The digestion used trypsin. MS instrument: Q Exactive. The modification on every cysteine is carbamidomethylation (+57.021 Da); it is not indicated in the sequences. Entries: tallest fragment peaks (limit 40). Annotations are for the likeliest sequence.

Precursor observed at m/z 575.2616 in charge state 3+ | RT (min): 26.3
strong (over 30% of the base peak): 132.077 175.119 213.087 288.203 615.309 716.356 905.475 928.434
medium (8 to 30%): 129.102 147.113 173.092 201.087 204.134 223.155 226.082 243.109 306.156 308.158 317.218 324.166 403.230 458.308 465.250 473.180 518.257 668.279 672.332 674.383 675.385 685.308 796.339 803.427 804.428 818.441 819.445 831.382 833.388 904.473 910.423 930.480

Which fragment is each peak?
m/z 175.119: y1
m/z 288.203: y2
m/z 403.230: y3
m/z 518.257: y4
m/z 615.309: y5
m/z 308.158: y5²⁺
m/z 716.356: y6
m/z 831.382: y7
m/z 928.434: y8
m/z 324.166: b3
m/z 668.279: b6
m/z 796.339: b7
m/z 910.423: y8-H2O
m/z 306.156: b3-H2O
m/z 213.087: int PD
m/z 473.180: int PSCQ

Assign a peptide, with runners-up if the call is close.
1. VSHPSCQPDTPDDLR (99%)
Probable co-eluting peptide: NQTETDAVIR, charge 2, m/z 573.79; its peaks: b2 243.109, y4 458.308, y6 674.383, y7 803.427, y8 904.473